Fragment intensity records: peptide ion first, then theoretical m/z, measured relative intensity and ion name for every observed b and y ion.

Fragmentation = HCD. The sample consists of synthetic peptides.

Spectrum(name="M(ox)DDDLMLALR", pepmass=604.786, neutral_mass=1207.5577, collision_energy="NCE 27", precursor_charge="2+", mz_array=[175.119, 263.070, 288.203, 359.240, 378.097, 472.324, 493.124, 603.365, 606.208, 716.449, 737.248, 831.476, 850.332, 946.503, 1061.530], intensity_array=[224, 345, 258, 674, 207, 652, 299, 1000, 201, 387, 83, 393, 58, 499, 279], label=["y1", "b2", "y2", "y3", "b3", "y4", "b4", "y5", "b5", "y6", "b6", "y7", "b7", "y8", "y9"])

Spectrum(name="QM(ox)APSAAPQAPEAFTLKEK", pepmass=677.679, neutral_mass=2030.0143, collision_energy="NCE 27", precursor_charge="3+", mz_array=[147.113, 276.101, 276.155, 347.138, 404.250, 418.747, 517.334, 531.795, 567.314, 602.260, 618.382, 673.297, 679.869, 715.388, 750.906, 765.451, 794.422, 836.488, 842.949, 878.467, 898.409, 942.962, 965.530, 969.446, 1062.583, 1133.620, 1261.679, 1358.731], intensity_array=[76, 123, 57, 97, 46, 16, 34, 1000, 164, 115, 68, 694, 917, 143, 46, 92, 105, 113, 672, 285, 76, 28, 71, 120, 931, 202, 47, 110], label=["y1", "b2", "y2", "b3", "y3", "y7^2+", "y4", "y9^2+", "y10^2+", "b6", "y5", "b7", "y12^2+", "y13^2+", "y14^2+", "y6", "y15^2+", "y7", "y16^2+", "y17^2+", "b9", "b18^2+", "y8", "b10", "y9", "y10", "y11", "y12"])

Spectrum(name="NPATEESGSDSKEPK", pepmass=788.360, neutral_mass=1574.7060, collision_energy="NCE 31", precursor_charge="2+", mz_array=[212.103, 244.166, 283.140, 384.188, 513.230, 588.335, 642.273, 682.812, 731.339, 847.416, 1063.490, 1192.533, 1293.580, 1332.555, 1364.618], intensity_array=[875, 1000, 510, 179, 197, 320, 184, 276, 897, 334, 560, 506, 846, 216, 185], label=["b2", "y2", "b3", "b4", "b5", "y5", "b6", "y13^2+", "y14^2+", "y8", "y10", "y11", "y12", "b13", "y13"])

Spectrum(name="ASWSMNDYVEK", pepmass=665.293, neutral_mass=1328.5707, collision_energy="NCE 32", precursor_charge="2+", mz_array=[147.113, 159.076, 276.155, 345.156, 375.224, 432.188, 449.702, 493.218, 538.287, 586.258, 653.314, 767.357, 898.398, 985.430, 1171.509, 1258.541], intensity_array=[178, 149, 228, 29, 223, 38, 9, 10, 242, 38, 135, 354, 438, 1000, 122, 17], label=["y1", "b2", "y2", "b3", "y3", "b4", "y7^2+", "y8^2+", "y4", "y9^2+", "y5", "y6", "y7", "y8", "y9", "y10"])

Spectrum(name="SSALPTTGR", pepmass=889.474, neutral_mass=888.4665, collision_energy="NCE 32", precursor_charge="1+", mz_array=[175.119, 246.108, 359.193, 531.289, 644.373, 715.410], intensity_array=[956, 860, 469, 1000, 553, 300], label=["y1", "b3", "b4", "y5", "y6", "y7"])

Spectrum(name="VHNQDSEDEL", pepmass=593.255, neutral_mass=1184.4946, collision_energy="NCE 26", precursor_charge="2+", mz_array=[132.102, 237.135, 261.145, 297.635, 341.151, 351.178, 376.171, 405.672, 463.186, 479.236, 527.707, 543.720, 592.246, 594.263, 681.295, 707.273, 810.338, 835.332, 925.365, 949.375, 1054.407, 1086.433], intensity_array=[463, 106, 106, 6, 28, 51, 81, 60, 403, 109, 321, 16, 26, 254, 204, 9, 498, 4, 943, 10, 1000, 6], label=["y1", "b2", "y2", "b5^2+", "b6^2+", "b3", "y3", "b7^2+", "b8^2+", "b4", "b9^2+", "y9^2+", "y5", "b5", "b6", "y6", "b7", "y7", "b8", "y8", "b9", "y9"])

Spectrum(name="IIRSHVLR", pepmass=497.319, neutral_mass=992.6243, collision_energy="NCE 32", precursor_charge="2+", mz_array=[175.119, 227.175, 288.203, 353.722, 383.277, 384.235, 410.264, 524.330, 607.367, 611.362, 706.436, 819.520], intensity_array=[1000, 71, 86, 122, 59, 96, 59, 111, 155, 230, 158, 199], label=["y1", "b2", "y2", "b6^2+", "b3", "y6^2+", "b7^2+", "y4", "b5", "y5", "b6", "b7"])

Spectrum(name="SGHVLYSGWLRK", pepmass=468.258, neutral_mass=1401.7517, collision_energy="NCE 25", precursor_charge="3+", mz_array=[145.061, 147.113, 208.653, 282.120, 301.692, 303.214, 329.171, 330.203, 372.687, 373.719, 381.188, 401.198, 416.298, 455.251, 494.272, 511.793, 561.327, 602.377, 628.830, 629.856, 657.336, 659.399, 744.367, 746.431, 801.389, 909.494, 987.468, 1022.578], intensity_array=[77, 148, 37, 549, 228, 112, 35, 403, 88, 397, 353, 24, 654, 296, 526, 601, 1000, 365, 118, 280, 349, 570, 79, 481, 144, 146, 30, 30], label=["b2", "y1", "y3^2+", "b3", "y4^2+", "y2", "b6^2+", "y5^2+", "b7^2+", "y6^2+", "b4", "b8^2+", "y3", "y7^2+", "b5", "y8^2+", "y9^2+", "y4", "b11^2+", "y10^2+", "b6", "y5", "b7", "y6", "b8", "y7", "b9", "y8"])

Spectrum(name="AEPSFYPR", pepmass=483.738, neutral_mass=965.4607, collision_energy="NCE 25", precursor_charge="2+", mz_array=[175.119, 201.087, 272.172, 291.655, 298.140, 335.171, 383.698, 435.235, 582.303, 669.336, 766.388], intensity_array=[1, 106, 18, 1, 1, 1, 1000, 34, 87, 126, 352], label=["y1", "b2", "y2", "y4^2+", "b3", "y5^2+", "y6^2+", "y3", "y4", "y5", "y6"])

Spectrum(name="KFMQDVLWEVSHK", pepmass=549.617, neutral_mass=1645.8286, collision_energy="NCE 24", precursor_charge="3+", mz_array=[147.113, 371.204, 393.201, 449.743, 470.272, 499.277, 599.315, 650.297, 686.340, 749.365, 759.874, 785.394, 862.449, 898.478, 1048.528], intensity_array=[207, 168, 449, 184, 423, 79, 681, 480, 244, 808, 549, 1000, 791, 310, 68], label=["y1", "y3", "y6^2+", "y7^2+", "y4", "y8^2+", "y5", "b5", "y11^2+", "b6", "y12^2+", "y6", "b7", "y7", "b8"])

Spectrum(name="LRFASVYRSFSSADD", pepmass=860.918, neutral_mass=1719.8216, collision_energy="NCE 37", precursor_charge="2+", mz_array=[134.045, 249.072, 270.192, 488.298, 497.285, 575.330, 674.398, 794.399, 804.376, 837.462, 884.374, 1047.438, 1146.506, 1233.538, 1304.575, 1451.644], intensity_array=[106, 213, 286, 92, 208, 151, 213, 1000, 90, 190, 91, 156, 84, 173, 210, 313], label=["y1", "y2", "b2", "b4", "b8^2+", "b5", "b6", "b14^2+", "y14^2+", "b7", "y8", "y9", "y10", "y11", "y12", "y13"])